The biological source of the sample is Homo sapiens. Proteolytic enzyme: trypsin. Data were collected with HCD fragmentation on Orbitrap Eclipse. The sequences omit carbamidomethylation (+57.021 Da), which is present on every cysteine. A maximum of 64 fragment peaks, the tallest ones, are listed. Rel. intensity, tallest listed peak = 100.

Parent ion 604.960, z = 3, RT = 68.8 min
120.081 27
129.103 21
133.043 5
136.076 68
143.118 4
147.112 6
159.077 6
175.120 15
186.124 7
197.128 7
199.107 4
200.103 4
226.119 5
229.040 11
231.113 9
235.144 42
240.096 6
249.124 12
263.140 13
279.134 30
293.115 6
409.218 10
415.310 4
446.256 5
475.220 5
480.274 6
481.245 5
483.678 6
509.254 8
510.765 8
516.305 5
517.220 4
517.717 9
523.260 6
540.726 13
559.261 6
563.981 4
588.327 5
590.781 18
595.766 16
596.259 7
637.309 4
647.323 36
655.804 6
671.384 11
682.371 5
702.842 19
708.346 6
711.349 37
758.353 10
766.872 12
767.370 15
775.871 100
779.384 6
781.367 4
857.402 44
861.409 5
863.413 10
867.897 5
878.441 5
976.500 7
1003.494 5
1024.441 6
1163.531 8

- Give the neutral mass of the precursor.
  The value is 1811.858 Da, the product of (m/z − 1.00728) and 3.

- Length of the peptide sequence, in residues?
  It has 14 residues.

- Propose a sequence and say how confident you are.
  1. VYEQLCEFVEANRR	99%

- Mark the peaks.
  120.081 [immonium F], 133.043 [immonium C(cam)], 136.076 [immonium Y], 175.120 [y1], 235.144 [a2], 263.140 [b2], 293.115 [YE internal], 510.765 [y8++], 516.305 [y4], 590.781 [y9++], 647.323 [y10++], 702.842 [y11-NH3++], 711.349 [y11++], 766.872 [y12-H2O++], 767.370 [y12-NH3++], 775.871 [y12++], 857.402 [y13++], 1003.494 [y8-NH3], 1163.531 [y9-NH3]
Probable second peptide in the scan: QLFHPEQLITGKEDAANNYAR, 4+, precursor 604.55. Ions: 409.218 [y3], 523.260 [y4], 637.309 [y5], 708.346 [y6], 779.384 [y7]